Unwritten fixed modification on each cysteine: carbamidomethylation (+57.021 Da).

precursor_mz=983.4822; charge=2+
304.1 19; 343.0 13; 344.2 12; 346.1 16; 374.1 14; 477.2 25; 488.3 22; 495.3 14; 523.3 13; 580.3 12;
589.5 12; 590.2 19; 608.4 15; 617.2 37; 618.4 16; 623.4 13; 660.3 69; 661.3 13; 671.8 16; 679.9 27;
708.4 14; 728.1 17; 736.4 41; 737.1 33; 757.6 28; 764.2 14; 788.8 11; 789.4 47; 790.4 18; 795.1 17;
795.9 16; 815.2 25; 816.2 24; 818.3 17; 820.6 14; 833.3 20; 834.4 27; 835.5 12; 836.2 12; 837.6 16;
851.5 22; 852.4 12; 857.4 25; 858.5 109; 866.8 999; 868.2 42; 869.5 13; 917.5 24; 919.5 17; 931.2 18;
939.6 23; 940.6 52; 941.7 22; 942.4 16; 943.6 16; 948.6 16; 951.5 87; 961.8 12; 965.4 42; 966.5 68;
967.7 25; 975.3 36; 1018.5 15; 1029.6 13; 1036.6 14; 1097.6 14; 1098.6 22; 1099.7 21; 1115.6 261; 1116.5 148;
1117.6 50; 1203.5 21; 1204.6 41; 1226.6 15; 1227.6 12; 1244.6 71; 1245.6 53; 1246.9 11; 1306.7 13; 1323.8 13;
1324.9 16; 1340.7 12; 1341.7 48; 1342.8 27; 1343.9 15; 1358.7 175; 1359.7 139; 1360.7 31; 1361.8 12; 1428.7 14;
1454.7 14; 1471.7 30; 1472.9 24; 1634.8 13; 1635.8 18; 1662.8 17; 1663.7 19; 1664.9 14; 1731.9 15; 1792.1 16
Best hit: SFPYINEPTKENLEER, high
Calculated monoisotopic mass: 1964.9480 Da
Precursor error: +1.0 ppm
Intensity explained: 59%
Cleavages seen: 8 of 15
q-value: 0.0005
Species: Thermaerobacillus caldiproteolyticus
Precursor neutral mass: 1964.950 Da
Order taken from the database: S1-F2, P3-Y4, P8-T9, N12-R16
Matched peaks: 477.2 b4-H2O, 660.3 y5, 661.3 y5 isotope, 679.9 y11 2+, 736.4 y12 2+, 789.4 y6, 790.4 y6 isotope, 833.3 b7-H2O, 834.4 b7-NH3, 835.5 b7-NH3 isotope, 851.5 b7, 852.4 b7 isotope, 857.4 y14-H2O 2+, 866.8 y14 2+, 917.5 y7, 1098.6 y9-NH3, 1115.6 y9, 1116.5 y9 isotope, 1244.6 y10, 1245.6 y10 isotope, 1341.7 y11-NH3, 1342.8 y11-NH3 isotope, 1358.7 y11, 1359.7 y11 isotope, 1471.7 y12

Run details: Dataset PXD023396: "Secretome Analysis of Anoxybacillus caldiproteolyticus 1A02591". The specimen is from Thermaerobacillus caldiproteolyticus. Sample details: strain: 1A02591; material: culture supernatant (secretome); medium: casein medium (0.3% casein, 0.2% yeast extract, artificial seawater, pH 7.5); time: 12 h growth at 55°C; extract: TCA/acetone precipitated proteins, trypsin digest; genome: JAEILW000000000. The digest was prepared with trypsin. Instrument: LTQ Orbitrap Elite; fragmentation: CID. The fragment scans are low resolution (about ±0.5 m/z).